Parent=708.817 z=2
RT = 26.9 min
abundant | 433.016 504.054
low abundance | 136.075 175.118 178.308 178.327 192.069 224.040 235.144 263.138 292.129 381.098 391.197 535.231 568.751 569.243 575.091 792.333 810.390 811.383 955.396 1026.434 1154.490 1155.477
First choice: VYQAYQEAC[Propionamide]DR
Confidence: good, 90%
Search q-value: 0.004
Precursor neutral mass: 1415.619 Da
Residues whose order the peaks leave open: V1-Y2, Q6-E7, A8-D10
Explained peaks: 136.075 imm. Y, 175.118 y1, 235.144 a2, 263.138 b2, 391.197 b3, 535.231 y4, 568.751 y9-H2O^2, 569.243 y9-NH3^2, 792.333 y6, 955.396 y7, 1026.434 y8, 1154.490 y9

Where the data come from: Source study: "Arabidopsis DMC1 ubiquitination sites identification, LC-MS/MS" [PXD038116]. Recorded for this sample: organism: Arabidopsis thaliana; material: recombinant DMC1 protein purified from Escherichia coli; treatment: in vitro ubiquitination assay. The protein sample was treated with trypsin for digestion. Mass spectrometer used: Orbitrap Fusion Lumos.